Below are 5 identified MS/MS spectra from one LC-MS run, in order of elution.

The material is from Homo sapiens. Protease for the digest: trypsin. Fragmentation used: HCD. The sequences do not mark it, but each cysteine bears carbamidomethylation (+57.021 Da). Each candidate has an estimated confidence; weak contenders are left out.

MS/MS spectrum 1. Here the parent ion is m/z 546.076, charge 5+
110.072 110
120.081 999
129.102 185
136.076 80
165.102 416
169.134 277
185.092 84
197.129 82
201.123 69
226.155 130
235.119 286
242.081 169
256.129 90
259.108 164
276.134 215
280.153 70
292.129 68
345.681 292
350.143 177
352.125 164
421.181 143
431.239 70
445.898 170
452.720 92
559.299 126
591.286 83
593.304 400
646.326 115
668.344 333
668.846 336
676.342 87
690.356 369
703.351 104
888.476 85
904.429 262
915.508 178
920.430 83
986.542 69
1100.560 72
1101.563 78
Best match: FQPPHVQM(ox)VDPVPHDAPKPPGYTR
ID confidence: 90%
Formula: C124H184N34O34S
Intensity explained: 70%
Peaks accounted for:
110.072 110 H immonium
120.081 999 F immonium
129.102 185 unknown
136.076 80 Y immonium
165.102 416 unknown
169.134 277 int(PV-28)
185.092 84 unknown
197.129 82 int(PV)
201.123 69 unknown
226.155 130 int(PK)
235.119 286 int(PH)
242.081 169 unknown
256.129 90 unknown
259.108 164 b2-17
276.134 215 b2
280.153 70 unknown
292.129 68 unknown
345.681 292 y6(2+)
350.143 177 int(PHD)
352.125 164 unknown
421.181 143 int(PHDA)
431.239 70 int(PPHV)
445.898 170 y12(3+)
452.720 92 unknown
559.299 126 int(PPHVQ)
591.286 83 unknown
593.304 400 y5
646.326 115 int(PHDAPK)
668.344 333 y12(2+)
668.846 336 y12(2+) iso1
676.342 87 unknown
690.356 369 y6
703.351 104 unknown
888.476 85 unknown
904.429 262 unknown
915.508 178 y8
920.430 83 unknown
986.542 69 y9
1100.560 72 unknown
1101.563 78 y10

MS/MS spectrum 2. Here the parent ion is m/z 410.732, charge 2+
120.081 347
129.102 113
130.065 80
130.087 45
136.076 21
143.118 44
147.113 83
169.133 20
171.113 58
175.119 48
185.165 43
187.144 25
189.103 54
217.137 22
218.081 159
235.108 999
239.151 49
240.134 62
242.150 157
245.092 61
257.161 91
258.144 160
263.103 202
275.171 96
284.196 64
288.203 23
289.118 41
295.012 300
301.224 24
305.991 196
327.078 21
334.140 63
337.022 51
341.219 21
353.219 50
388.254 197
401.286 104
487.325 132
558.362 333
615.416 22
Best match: N(deam)FAVLQK
ID confidence: 99%
Formula: C38H61N9O11
Intensity explained: 71%
Peaks accounted for:
120.081 347 F immonium
129.102 113 y1-18
130.065 80 unknown
130.087 45 y1-17
136.076 21 unknown
143.118 44 int(AV-28)
147.113 83 y1
169.133 20 unknown
171.113 58 int(AV)
175.119 48 unknown
185.165 43 unknown
187.144 25 unknown
189.103 54 unknown
217.137 22 unknown
218.081 159 unknown
235.108 999 a2
239.151 49 unknown
240.134 62 unknown
242.150 157 int(LQ)
245.092 61 b2-18
257.161 91 y2-18
258.144 160 y2-17
263.103 202 b2
275.171 96 y2
284.196 64 int(AVL)
288.203 23 unknown
289.118 41 unknown
295.012 300 unknown
301.224 24 unknown
305.991 196 unknown
327.078 21 unknown
334.140 63 b3
337.022 51 unknown
341.219 21 int(VLQ)
353.219 50 y6(2+)
388.254 197 y3
401.286 104 unknown
487.325 132 y4
558.362 333 y5
615.416 22 unknown

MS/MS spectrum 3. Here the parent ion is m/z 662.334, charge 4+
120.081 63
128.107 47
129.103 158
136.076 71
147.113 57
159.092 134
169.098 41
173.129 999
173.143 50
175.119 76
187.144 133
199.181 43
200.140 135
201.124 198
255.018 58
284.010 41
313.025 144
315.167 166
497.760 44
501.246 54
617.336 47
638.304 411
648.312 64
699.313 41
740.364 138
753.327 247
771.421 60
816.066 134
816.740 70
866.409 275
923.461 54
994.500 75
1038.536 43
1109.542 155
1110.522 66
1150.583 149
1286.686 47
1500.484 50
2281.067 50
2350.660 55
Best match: SINLPRPDNETLWDKLDHYYR with an M+1 precursor
ID confidence: 90%
Formula: C119H177N33O36
Intensity explained: 59%
Peaks accounted for:
120.081 63 unknown
128.107 47 unknown
129.103 158 unknown
136.076 71 Y immonium
147.113 57 unknown
159.092 134 W immonium
169.098 41 unknown
173.129 999 a2
173.143 50 unknown
175.119 76 y1
187.144 133 unknown
199.181 43 unknown
200.140 135 unknown
201.124 198 b2
255.018 58 unknown
284.010 41 unknown
313.025 144 unknown
315.167 166 b3
497.760 44 y7(2+)
501.246 54 y3
617.336 47 unknown
638.304 411 y4
648.312 64 y9(2+)
699.313 41 unknown
740.364 138 unknown
753.327 247 y5
771.421 60 unknown
816.066 134 unknown
816.740 70 unknown
866.409 275 y6
923.461 54 unknown
994.500 75 unknown
1038.536 43 unknown
1109.542 155 y8
1110.522 66 unknown
1150.583 149 unknown
1286.686 47 unknown
1500.484 50 unknown
2281.067 50 unknown
2350.660 55 unknown

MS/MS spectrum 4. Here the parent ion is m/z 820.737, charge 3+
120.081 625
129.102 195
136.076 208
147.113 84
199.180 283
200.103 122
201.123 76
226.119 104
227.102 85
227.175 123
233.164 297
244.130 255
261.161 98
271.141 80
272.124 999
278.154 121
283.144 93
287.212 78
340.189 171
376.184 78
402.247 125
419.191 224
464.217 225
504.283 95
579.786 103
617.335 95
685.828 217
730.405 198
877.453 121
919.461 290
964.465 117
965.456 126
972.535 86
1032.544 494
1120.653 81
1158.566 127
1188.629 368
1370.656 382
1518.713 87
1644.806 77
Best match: DGVFLYFEDNAGVIVNNKGEMK with an M+1 precursor
ID confidence: 90%
Formula: C110H167N27O35S
Intensity explained: 59%
Peaks accounted for:
120.081 625 F immonium
129.102 195 y1-18
136.076 208 Y immonium
147.113 84 y1
199.180 283 unknown
200.103 122 unknown
201.123 76 unknown
226.119 104 unknown
227.102 85 unknown
227.175 123 unknown
233.164 297 int(FL-28)
244.130 255 a3
261.161 98 int(FL)
271.141 80 unknown
272.124 999 b3
278.154 121 y2
283.144 93 unknown
287.212 78 unknown
340.189 171 unknown
376.184 78 unknown
402.247 125 unknown
419.191 224 b4
464.217 225 y4
504.283 95 unknown
579.786 103 unknown
617.335 95 unknown
685.828 217 unknown
730.405 198 unknown
877.453 121 unknown
919.461 290 y8
964.465 117 y17(2+)
965.456 126 unknown
972.535 86 unknown
1032.544 494 y9
1120.653 81 unknown
1158.566 127 unknown
1188.629 368 y11
1370.656 382 unknown
1518.713 87 unknown
1644.806 77 unknown

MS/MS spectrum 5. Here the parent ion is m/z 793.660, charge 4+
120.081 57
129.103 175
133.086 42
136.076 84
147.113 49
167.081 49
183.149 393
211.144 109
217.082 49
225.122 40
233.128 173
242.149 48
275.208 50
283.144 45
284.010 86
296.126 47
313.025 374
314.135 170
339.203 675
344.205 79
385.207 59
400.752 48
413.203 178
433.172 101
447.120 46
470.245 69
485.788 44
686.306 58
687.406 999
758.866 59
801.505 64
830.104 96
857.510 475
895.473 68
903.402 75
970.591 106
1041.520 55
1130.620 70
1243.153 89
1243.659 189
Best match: TDPIQMPYGDVLIHAGDFTELGLPSEVKK with an M+1 precursor
ID confidence: 90%
Formula: C143H224N34O45S
Intensity explained: 75%
Peaks accounted for:
120.081 57 F immonium
129.103 175 y1-18
133.086 42 unknown
136.076 84 Y immonium
147.113 49 y1
167.081 49 unknown
183.149 393 int(PI-28)
211.144 109 int(PI)
217.082 49 b2
225.122 40 unknown
233.128 173 unknown
242.149 48 int(IQ)
275.208 50 y2
283.144 45 unknown
284.010 86 unknown
296.126 47 b3-18
313.025 374 unknown
314.135 170 b3
339.203 675 int(PIQ)
344.205 79 y6(2+)
385.207 59 int(GDVL)
400.752 48 y7(2+)
413.203 178 int(PSEV)
433.172 101 int(PYGD)
447.120 46 unknown
470.245 69 int(PIQM)
485.788 44 unknown
686.306 58 unknown
687.406 999 y6
758.866 59 unknown
801.505 64 unknown
830.104 96 unknown
857.510 475 y8
895.473 68 unknown
903.402 75 unknown
970.591 106 y9
1041.520 55 unknown
1130.620 70 unknown
1243.153 89 y23(2+)
1243.659 189 y23(2+) iso1